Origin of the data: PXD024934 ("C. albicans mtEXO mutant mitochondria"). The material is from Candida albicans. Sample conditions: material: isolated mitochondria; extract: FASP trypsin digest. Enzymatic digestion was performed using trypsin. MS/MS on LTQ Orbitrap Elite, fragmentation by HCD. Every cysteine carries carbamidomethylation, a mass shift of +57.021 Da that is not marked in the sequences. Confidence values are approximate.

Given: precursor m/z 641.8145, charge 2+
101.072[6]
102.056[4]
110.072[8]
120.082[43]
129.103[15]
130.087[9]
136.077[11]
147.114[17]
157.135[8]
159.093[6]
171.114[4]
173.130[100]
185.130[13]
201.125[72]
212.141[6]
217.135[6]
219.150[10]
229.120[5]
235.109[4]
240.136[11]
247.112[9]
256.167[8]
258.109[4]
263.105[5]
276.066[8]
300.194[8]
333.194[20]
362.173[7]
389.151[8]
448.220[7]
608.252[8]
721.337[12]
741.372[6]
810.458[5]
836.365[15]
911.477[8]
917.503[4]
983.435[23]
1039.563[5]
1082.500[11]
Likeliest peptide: SLVFDLCDWK
Match confidence: 99%
Mods: only the fixed ones
Calculated monoisotopic mass: 1281.6064 Da
Mass error: +6.3 ppm
Protein match: Carboxymuconolactone decarboxylase-like domain-containing protein (CAALFM_C111890WA, Q5A3J2)
Taxon: Candida albicans
Marked peaks:
101.072[6] <n/a>
102.056[4] <n/a>
110.072[8] <n/a>
120.082[43] <immonium F>
129.103[15] <y(1)-H2O>
130.087[9] <y(1)-NH3>
136.077[11] <n/a>
147.114[17] <y(1)>
157.135[8] <n/a>
159.093[6] <immonium W>
171.114[4] <n/a>
173.130[100] <a(2)>
185.130[13] <n/a>
201.125[72] <b(2)>
212.141[6] <n/a>
217.135[6] <n/a>
219.150[10] <n/a>
229.120[5] <internal-DL>
235.109[4] <internal-FD-CO>
240.136[11] <n/a>
247.112[9] <n/a>
256.167[8] <n/a>
258.109[4] <n/a>
263.105[5] <internal-FD>
276.066[8] <internal-CD>
300.194[8] <b(3)>
333.194[20] <y(2)>
362.173[7] <internal-VFD>
389.151[8] <internal-DLC>
448.220[7] <y(3)>
608.252[8] <y(4)>
721.337[12] <y(5)>
741.372[6] <n/a>
810.458[5] <n/a>
836.365[15] <y(6)>
911.477[8] <n/a>
917.503[4] <n/a>
983.435[23] <y(7)>
1039.563[5] <n/a>
1082.500[11] <y(8)>